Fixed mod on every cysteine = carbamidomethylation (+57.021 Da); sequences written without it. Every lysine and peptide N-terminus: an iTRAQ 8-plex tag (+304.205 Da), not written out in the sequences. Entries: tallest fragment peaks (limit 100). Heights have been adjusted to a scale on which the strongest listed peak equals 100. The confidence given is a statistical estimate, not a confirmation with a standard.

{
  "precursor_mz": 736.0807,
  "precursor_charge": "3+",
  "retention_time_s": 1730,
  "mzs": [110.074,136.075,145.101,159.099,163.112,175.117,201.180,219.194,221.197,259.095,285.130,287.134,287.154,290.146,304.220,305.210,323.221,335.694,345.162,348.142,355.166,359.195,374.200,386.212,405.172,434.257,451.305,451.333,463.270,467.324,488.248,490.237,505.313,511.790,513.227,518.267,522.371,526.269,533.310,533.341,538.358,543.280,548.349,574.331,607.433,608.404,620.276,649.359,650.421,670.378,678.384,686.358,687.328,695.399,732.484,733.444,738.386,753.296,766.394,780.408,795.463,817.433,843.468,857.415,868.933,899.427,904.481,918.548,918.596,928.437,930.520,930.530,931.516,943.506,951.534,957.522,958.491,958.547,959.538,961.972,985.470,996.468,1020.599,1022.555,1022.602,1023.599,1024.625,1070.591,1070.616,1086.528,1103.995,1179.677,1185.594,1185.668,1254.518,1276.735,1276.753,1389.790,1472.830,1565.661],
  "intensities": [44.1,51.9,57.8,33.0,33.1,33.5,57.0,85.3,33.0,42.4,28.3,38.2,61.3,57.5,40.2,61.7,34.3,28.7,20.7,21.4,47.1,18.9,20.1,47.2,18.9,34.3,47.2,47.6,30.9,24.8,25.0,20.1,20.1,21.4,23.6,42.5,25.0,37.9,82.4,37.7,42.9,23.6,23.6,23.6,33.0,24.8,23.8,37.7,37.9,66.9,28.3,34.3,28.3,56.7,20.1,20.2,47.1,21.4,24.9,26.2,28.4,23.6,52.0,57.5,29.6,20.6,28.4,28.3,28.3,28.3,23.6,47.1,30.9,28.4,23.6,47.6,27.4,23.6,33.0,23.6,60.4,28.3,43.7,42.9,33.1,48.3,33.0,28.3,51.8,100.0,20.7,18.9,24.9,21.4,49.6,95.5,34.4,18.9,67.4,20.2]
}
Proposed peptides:
- EVHFLPFNPVDKR (prob. 0.90)
Modifications: only the fixed ones | Explained intensity: 14% | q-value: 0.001 | Order taken from the database: V2-H3, F7-K12
Fragment annotation: y1+ (175.117) | y7+ (1179.677) | y8+ (1276.735) | y9+ (1389.790) | y9++ (695.399) | b1+ (434.257) | b3+ (670.378) | b3++ (335.694) | b5+ (930.530) | imm H (110.074) | intact tag (305.210)

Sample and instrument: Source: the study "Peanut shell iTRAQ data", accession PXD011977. The sample comes from Arachis hypogaea. Sample details: run type: fraction series; material: shell; extract: high-pH reversed-phase peptide fraction; itraq channels: mixed treatment conditions. The protease used was trypsin. Instrument of acquisition: TripleTOF 5600.